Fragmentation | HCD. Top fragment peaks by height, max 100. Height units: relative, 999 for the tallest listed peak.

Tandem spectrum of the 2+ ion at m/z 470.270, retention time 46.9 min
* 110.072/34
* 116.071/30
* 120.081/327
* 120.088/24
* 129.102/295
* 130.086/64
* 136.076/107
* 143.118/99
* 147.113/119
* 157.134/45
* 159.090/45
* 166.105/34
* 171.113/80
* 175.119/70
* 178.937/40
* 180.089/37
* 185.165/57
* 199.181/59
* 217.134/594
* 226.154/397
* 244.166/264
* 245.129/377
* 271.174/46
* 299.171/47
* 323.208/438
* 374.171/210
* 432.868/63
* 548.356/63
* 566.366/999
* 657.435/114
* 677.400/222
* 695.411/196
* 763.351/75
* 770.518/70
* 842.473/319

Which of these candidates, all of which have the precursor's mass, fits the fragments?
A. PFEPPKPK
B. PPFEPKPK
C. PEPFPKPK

A

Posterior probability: 99%
Matched peaks:
* 147.11 = y1
* 244.17 = y2
* 566.37 = y5
* 695.41 = y6
* 842.47 = y7
* 245.13 = b2
* 374.17 = b3
* 129.10 = y1-H2O
* 130.09 = y1-NH3
* 226.15 = y2-H2O
* 677.40 = y6-H2O
* 217.13 = a2
* 323.21 = internal PPK
* 120.08 = immonium F